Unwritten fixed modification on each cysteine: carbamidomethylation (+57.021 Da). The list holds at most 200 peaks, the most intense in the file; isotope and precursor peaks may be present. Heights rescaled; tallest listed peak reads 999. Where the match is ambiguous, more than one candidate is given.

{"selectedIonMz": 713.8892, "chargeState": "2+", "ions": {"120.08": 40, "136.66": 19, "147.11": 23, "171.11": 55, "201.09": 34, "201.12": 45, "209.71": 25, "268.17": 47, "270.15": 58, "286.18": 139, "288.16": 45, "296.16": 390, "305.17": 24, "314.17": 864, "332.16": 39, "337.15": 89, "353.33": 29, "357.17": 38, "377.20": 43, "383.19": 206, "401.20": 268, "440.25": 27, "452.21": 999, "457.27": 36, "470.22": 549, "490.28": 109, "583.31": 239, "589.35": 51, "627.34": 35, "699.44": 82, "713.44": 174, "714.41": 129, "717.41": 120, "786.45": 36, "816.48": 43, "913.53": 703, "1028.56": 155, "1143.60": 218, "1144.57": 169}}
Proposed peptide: LGIDDPVQVLMAR, 99%
Calculated mass: 1425.7650 Da; Backbone bonds with an ion: 9 of 12; Species: Trichoplusia ni; Measured neutral mass: 1425.764 Da; Order taken from the database: L1-G2, M11-R13
Annotation: y3 (377.20); y4 (490.28); y5 (589.35); y6 (717.41); y7 (816.48); y8 (913.53); y8²⁺ (457.27); y9 (1028.56); y10 (1143.60); b2 (171.11)

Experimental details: Organisms in this study: Spodoptera frugiperda and Trichoplusia ni. Conditions of this sample: strain: High Five; material: cells; extract: tryptic peptides, high pH reversed-phase prefractionated; method: MaxQuant Andromeda peak list, HCD FTMS. The proteins underwent trypsin digestion. Fragment peaks have been charge-reduced to 1+ wherever their charge could be determined.